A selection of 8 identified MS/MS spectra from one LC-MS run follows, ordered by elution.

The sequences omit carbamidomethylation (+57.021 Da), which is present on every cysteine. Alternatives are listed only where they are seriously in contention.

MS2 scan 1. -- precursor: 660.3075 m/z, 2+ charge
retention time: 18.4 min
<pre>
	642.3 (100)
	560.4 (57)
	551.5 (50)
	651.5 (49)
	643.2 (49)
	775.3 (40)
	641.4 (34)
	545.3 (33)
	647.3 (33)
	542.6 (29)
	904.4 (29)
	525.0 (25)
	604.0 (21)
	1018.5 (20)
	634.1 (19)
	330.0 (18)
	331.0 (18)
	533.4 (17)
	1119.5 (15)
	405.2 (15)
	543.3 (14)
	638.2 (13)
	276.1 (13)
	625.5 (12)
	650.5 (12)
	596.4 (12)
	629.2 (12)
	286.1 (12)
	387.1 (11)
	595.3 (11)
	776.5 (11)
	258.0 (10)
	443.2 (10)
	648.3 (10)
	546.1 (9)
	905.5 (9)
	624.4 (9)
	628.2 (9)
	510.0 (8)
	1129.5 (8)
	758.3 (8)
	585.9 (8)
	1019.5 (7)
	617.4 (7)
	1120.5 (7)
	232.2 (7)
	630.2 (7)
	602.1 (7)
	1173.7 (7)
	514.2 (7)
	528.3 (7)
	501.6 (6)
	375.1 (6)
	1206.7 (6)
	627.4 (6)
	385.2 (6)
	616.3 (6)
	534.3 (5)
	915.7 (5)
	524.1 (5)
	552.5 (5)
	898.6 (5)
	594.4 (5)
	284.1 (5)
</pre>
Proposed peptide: LSTNEQNQEEK - 99%
Labelled peaks:
m/z 276.1: y2
m/z 284.1: b3-H2O
m/z 387.1: y3-H2O
m/z 405.2: y3
m/z 510.0: y8 2+
m/z 528.3: b5-NH3
m/z 533.4: y4
m/z 534.3: y4 isotope
m/z 545.3: b5
m/z 551.5: y9-H2O 2+
m/z 560.4: y9 2+
m/z 604.0: y10 2+
m/z 629.2: y5-H2O
m/z 647.3: y5
m/z 648.3: y5 isotope
m/z 651.5: precursor-H2O 2+
m/z 758.3: y6-NH3
m/z 775.3: y6
m/z 776.5: y6 isotope
m/z 904.4: y7
m/z 905.5: y7 isotope
m/z 1018.5: y8
m/z 1019.5: y8 isotope
m/z 1119.5: y9
m/z 1120.5: y9 isotope
m/z 1173.7: b10

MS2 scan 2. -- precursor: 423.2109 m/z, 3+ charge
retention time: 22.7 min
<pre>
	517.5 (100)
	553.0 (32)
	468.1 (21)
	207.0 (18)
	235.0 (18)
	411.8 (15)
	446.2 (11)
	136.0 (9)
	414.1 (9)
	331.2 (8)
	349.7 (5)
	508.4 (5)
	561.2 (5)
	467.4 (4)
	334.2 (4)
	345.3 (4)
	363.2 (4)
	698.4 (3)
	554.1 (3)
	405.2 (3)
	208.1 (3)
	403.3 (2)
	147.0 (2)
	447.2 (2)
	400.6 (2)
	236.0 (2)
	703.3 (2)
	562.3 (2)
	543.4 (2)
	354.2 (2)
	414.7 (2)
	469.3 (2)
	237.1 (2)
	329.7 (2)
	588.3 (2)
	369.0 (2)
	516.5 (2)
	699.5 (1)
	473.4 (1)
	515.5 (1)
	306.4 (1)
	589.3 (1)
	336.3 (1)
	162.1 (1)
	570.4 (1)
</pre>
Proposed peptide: YAVVHHN(deam)DVGR - 99%
Labelled peaks:
m/z 136.0: immonium Y
m/z 207.0: a2
m/z 235.0: b2
m/z 331.2: y3
m/z 334.2: b3
m/z 349.7: y6 2+
m/z 411.8: b7 2+
m/z 446.2: y4
m/z 447.2: y4 isotope
m/z 468.1: y8 2+
m/z 508.4: y9-H2O 2+
m/z 517.5: y9 2+
m/z 553.0: y10 2+
m/z 561.2: y5
m/z 562.3: y5 isotope
m/z 698.4: y6
m/z 699.5: y6 isotope

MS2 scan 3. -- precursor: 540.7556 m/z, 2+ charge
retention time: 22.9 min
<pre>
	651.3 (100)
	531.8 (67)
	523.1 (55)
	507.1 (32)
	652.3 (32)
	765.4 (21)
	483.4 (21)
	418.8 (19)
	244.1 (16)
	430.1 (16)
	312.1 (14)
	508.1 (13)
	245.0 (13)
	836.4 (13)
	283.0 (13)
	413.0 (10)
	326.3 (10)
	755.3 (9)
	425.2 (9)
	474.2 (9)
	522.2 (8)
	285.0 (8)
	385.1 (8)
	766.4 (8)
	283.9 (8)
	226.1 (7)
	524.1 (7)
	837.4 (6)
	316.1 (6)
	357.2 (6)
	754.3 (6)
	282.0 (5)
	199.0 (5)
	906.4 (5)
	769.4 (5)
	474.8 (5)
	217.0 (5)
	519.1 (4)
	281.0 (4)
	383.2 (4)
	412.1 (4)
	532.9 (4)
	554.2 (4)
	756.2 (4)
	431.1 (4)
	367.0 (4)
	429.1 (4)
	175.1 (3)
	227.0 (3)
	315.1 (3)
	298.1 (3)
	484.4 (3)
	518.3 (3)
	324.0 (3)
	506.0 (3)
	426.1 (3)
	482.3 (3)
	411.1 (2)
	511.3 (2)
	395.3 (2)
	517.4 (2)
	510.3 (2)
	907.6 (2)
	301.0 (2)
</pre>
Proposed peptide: N(deam)EANPEIHR - 95%
Labelled peaks:
m/z 175.1: y1
m/z 217.0: a2
m/z 298.1: b3-H2O
m/z 312.1: y2
m/z 316.1: b3
m/z 326.3: y5 2+
m/z 383.2: y6 2+
m/z 412.1: b4-H2O
m/z 413.0: b4-NH3
m/z 418.8: y7 2+
m/z 425.2: y3
m/z 426.1: y3 isotope
m/z 430.1: b4
m/z 431.1: b4 isotope
m/z 474.2: y8-H2O 2+
m/z 483.4: y8 2+
m/z 510.3: b5-NH3
m/z 531.8: precursor-H2O 2+
m/z 554.2: y4
m/z 651.3: y5
m/z 652.3: y5 isotope
m/z 765.4: y6
m/z 766.4: y6 isotope
m/z 769.4: b7
m/z 836.4: y7
m/z 837.4: y7 isotope
m/z 906.4: b8

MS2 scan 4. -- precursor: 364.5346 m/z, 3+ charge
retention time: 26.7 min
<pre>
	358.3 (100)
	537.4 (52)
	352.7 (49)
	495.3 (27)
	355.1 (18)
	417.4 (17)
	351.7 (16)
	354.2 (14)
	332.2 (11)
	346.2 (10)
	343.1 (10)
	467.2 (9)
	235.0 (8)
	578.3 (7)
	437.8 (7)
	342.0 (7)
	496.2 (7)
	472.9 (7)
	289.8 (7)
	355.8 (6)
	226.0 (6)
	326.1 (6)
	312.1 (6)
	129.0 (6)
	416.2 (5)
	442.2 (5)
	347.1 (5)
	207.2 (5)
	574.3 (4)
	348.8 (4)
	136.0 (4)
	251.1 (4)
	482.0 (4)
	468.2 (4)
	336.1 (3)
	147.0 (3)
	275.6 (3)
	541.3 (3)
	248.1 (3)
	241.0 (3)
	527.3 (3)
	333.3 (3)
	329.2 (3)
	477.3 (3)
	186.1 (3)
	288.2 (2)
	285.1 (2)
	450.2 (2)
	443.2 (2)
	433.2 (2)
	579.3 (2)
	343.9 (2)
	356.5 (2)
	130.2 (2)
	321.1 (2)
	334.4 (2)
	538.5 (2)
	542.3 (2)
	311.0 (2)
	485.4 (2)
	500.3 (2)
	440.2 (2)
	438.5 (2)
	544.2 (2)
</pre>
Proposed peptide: QELPQYGKK at M+1 - 99%
Labelled peaks:
m/z 136.0: immonium Y
m/z 332.2: y3
m/z 343.1: a3
m/z 354.2: b3-NH3
m/z 358.3: precursor-H2O 3+
m/z 417.4: y7 2+
m/z 495.3: y4
m/z 496.2: y4 isotope

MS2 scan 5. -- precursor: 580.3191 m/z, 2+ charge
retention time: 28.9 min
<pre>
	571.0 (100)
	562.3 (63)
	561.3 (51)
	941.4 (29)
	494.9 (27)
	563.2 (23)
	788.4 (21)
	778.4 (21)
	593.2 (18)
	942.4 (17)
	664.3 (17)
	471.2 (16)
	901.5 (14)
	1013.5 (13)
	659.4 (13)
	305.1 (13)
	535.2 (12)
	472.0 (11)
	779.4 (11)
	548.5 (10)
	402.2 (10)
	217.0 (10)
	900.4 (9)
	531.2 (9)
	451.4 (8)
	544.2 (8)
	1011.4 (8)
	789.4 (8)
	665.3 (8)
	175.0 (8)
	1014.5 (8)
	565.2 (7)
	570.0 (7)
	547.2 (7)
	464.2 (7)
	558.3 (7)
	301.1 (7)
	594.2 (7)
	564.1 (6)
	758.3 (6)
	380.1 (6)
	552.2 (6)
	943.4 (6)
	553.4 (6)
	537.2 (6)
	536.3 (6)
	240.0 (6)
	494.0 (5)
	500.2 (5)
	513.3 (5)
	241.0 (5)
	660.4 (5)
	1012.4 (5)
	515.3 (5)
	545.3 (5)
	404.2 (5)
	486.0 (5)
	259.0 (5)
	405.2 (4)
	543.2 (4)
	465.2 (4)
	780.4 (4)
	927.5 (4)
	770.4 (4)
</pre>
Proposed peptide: GNSIEKEAAIK - 99%
Labelled peaks:
m/z 259.0: b3
m/z 402.2: y4
m/z 451.4: y8 2+
m/z 494.9: y9 2+
m/z 513.3: y5-H2O
m/z 531.2: y5
m/z 571.0: precursor-H2O 2+
m/z 659.4: y6
m/z 660.4: y6 isotope
m/z 758.3: b7
m/z 770.4: y7-H2O
m/z 788.4: y7
m/z 789.4: y7 isotope
m/z 900.4: b9
m/z 901.5: y8
m/z 1013.5: b10
m/z 1014.5: b10 isotope

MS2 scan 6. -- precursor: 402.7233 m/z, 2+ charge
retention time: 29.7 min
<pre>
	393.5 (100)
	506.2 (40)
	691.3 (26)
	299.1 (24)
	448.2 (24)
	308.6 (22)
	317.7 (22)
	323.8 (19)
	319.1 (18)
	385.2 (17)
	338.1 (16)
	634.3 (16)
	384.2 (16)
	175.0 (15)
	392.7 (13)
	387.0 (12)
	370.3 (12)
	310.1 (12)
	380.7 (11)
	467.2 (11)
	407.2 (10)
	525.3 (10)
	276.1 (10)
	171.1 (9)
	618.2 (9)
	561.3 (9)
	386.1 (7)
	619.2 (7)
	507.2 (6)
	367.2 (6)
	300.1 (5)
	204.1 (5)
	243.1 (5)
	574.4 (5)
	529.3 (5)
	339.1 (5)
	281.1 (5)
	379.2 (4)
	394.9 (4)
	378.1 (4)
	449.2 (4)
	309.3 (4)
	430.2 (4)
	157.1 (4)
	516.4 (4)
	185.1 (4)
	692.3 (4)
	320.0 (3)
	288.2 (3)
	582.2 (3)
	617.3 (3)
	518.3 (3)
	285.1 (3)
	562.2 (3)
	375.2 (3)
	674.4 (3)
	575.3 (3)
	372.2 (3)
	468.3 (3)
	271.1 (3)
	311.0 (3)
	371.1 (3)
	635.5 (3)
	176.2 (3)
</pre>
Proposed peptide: IGQVMTR - 99%
Labelled peaks:
m/z 157.1: y1-H2O
m/z 171.1: b2
m/z 175.0: y1
m/z 271.1: a3
m/z 276.1: y2
m/z 281.1: b3-H2O
m/z 299.1: b3
m/z 317.7: y5 2+
m/z 393.5: precursor-H2O 2+
m/z 407.2: y3
m/z 506.2: y4
m/z 507.2: y4 isotope
m/z 529.3: b5
m/z 617.3: y5-NH3
m/z 634.3: y5
m/z 635.5: y5 isotope
m/z 691.3: y6
m/z 692.3: y6 isotope

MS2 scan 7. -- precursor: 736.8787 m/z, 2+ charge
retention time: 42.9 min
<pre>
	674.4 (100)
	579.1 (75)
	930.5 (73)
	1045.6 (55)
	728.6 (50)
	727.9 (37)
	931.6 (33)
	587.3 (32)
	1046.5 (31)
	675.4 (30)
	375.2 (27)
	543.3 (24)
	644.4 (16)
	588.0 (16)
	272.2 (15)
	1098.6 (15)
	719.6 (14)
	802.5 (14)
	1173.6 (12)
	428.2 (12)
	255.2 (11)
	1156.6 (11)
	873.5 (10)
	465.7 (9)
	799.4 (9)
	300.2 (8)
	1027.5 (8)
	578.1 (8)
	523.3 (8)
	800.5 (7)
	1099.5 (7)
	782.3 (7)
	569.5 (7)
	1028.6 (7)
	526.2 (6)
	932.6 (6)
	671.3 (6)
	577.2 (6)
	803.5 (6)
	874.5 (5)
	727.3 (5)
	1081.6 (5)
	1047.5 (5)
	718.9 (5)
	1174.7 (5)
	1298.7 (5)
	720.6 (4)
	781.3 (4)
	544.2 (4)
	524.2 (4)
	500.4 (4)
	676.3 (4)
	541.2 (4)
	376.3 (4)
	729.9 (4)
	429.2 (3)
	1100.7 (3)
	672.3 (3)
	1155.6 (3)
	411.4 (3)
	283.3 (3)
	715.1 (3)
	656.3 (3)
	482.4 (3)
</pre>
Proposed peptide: WLQN(deam)GAKPSDTVR - 99%
Labelled peaks:
m/z 272.2: a2
m/z 300.2: b2
m/z 375.2: y3
m/z 376.3: y3 isotope
m/z 428.2: b3
m/z 429.2: b3 isotope
m/z 465.7: y9 2+
m/z 523.3: y10 2+
m/z 526.2: b4-NH3
m/z 543.3: b4
m/z 544.2: b4 isotope
m/z 577.2: y5
m/z 587.3: y11 2+
m/z 656.3: y6-H2O
m/z 671.3: b6
m/z 672.3: b6 isotope
m/z 674.4: y6
m/z 675.4: y6 isotope
m/z 727.9: precursor-H2O 2+
m/z 782.3: b7-NH3
m/z 799.4: b7
m/z 802.5: y7
m/z 803.5: y7 isotope
m/z 873.5: y8
m/z 874.5: y8 isotope
m/z 930.5: y9
m/z 931.6: y9 isotope
m/z 1027.5: y10-H2O
m/z 1045.6: y10
m/z 1046.5: y10 isotope
m/z 1081.6: b10-NH3
m/z 1098.6: b10
m/z 1099.5: b10 isotope
m/z 1155.6: y11-H2O
m/z 1156.6: y11-NH3
m/z 1173.6: y11
m/z 1174.7: y11 isotope
m/z 1298.7: b12

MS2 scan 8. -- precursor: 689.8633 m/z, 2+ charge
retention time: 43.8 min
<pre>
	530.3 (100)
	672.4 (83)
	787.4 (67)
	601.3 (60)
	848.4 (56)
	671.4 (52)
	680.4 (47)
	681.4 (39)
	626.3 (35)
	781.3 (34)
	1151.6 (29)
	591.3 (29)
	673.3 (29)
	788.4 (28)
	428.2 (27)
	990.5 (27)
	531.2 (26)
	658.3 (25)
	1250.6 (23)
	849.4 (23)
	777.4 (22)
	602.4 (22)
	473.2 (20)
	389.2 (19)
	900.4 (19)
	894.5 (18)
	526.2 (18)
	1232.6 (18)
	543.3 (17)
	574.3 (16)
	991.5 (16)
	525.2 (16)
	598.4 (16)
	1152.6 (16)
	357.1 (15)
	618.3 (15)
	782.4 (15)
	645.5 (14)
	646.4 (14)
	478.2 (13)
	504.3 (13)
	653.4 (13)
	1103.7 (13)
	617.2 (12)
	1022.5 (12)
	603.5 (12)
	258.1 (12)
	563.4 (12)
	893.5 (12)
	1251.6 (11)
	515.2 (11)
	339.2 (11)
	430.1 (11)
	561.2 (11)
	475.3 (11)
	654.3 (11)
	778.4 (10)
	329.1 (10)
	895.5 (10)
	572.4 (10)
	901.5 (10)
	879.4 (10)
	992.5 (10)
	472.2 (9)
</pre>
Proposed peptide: KVEQIYNN(deam)IEK - 98%
Labelled peaks:
m/z 329.1: a3
m/z 339.2: b3-H2O
m/z 357.1: b3
m/z 389.2: y3
m/z 504.3: y4
m/z 598.4: b5
m/z 618.3: y5
m/z 680.4: precursor-H2O 2+
m/z 781.3: y6
m/z 782.4: y6 isotope
m/z 894.5: y7
m/z 895.5: y7 isotope
m/z 990.5: b8
m/z 991.5: b8 isotope
m/z 1022.5: y8
m/z 1103.7: b9
m/z 1151.6: y9
m/z 1152.6: y9 isotope
m/z 1232.6: b10
m/z 1250.6: y10
m/z 1251.6: y10 isotope

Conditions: Species: Thermaerobacillus caldiproteolyticus. Secreted proteases of a thermophilic deep-sea hydrothermal vent bacterium were surveyed to understand its role in organic nitrogen degradation. The strain was grown in casein medium and the culture supernatant proteome was analysed in a single run. Experimental condition: strain: 1A02591; material: culture supernatant (secretome); medium: casein medium (0.3% casein, 0.2% yeast extract, artificial seawater, pH 7.5); time: 12 h growth at 55°C; extract: TCA/acetone precipitated proteins, trypsin digest; genome: JAEILW000000000. Proteolysis was carried out with trypsin. Fragmentation was carried out by CID, with LTQ Orbitrap Elite as the instrument. MS2 resolution: low (0.5 m/z tolerance).